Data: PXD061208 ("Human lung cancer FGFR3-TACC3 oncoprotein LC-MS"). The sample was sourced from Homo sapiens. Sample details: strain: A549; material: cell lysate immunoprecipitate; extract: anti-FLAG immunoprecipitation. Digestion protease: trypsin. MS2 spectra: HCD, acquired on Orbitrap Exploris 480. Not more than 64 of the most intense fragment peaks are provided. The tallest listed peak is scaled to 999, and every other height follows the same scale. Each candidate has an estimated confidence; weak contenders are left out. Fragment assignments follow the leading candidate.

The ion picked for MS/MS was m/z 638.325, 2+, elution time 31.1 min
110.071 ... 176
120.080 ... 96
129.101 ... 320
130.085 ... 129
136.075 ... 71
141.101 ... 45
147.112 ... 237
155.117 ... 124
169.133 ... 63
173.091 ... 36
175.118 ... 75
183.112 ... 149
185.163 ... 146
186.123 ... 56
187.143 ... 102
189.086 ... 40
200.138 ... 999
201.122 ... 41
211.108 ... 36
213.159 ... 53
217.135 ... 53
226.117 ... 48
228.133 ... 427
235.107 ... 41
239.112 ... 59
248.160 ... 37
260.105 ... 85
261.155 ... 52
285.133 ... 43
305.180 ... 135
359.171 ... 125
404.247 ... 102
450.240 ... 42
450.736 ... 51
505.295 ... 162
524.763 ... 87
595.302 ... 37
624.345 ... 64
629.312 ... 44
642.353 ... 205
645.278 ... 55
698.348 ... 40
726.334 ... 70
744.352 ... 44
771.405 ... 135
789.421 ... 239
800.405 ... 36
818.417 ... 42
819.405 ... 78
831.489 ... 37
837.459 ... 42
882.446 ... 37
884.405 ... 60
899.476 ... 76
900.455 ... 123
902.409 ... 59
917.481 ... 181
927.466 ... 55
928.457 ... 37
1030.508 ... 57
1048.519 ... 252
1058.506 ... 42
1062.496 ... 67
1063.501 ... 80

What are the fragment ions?
y1 +K 147.11, y2 +T 248.16, y3 +G 305.18, y4 +V 404.25, y5 +T 505.30, y6 +H 642.35, y7 +F 789.42, y8 +Q 917.48, y9 +M 1048.52, y9²⁺ 524.76, b2 +NL 228.13, b3 +M 359.17, y1-H2O 129.10, y1-NH3 130.09, y6-H2O 624.35, y7-H2O 771.41, y8-H2O 899.48, y8-NH3 900.46, y8-H2O²⁺ 450.24, y9-H2O 1030.51, b2-NH3 211.11, a2 200.14, int. TV-H2O 183.11, int. TV 201.12, int. HT 239.11, int. MQ 260.11, int. FH 285.13, H immonium 110.07, F immonium 120.08

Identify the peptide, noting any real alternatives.
NLMQFHTVGTK
Probability: 99%

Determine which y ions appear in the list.
y1, y2, y3, y4, y5, y6, y7, y8 and y9.